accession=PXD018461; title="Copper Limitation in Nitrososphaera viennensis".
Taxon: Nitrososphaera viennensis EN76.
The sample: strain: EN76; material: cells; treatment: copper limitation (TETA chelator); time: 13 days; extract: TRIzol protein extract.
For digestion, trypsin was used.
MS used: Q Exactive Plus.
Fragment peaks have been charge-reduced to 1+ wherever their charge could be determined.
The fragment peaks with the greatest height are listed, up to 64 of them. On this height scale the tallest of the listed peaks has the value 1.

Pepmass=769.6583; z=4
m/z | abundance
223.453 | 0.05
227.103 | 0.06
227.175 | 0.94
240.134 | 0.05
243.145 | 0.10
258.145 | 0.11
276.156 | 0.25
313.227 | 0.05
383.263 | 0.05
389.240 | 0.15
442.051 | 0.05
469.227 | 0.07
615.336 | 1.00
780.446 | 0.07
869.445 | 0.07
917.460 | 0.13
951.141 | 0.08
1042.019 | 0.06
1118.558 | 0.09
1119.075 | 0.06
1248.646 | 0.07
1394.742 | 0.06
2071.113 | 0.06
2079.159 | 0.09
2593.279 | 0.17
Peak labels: 227.103 (internal EP), 227.175 (b2), 243.145 (internal NK), 258.145 (y2-H2O), 276.156 (y2), 383.263 (b4), 389.240 (y3), 469.227 (internal PEIE), 615.336 (y5), 869.445 (y15++), 917.460 (y24+++), 1394.742 (y12)
Match: IIVGVNKYQDAHDVEPALNRIDPEIEK - 0.90
PTMs: none
Molecular formula: C136H219N37O44
Intensity explained: 76%
Cleavages seen: 8 of 26
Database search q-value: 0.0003
Protein: Methylmalonyl-CoA mutase, large subunit (mut, A0A060HUM7)
Organism: Nitrososphaera viennensis
Order not fixed by the main ion series: V5-H12, D13-E15, P16-D22, P23-E24, E26-K27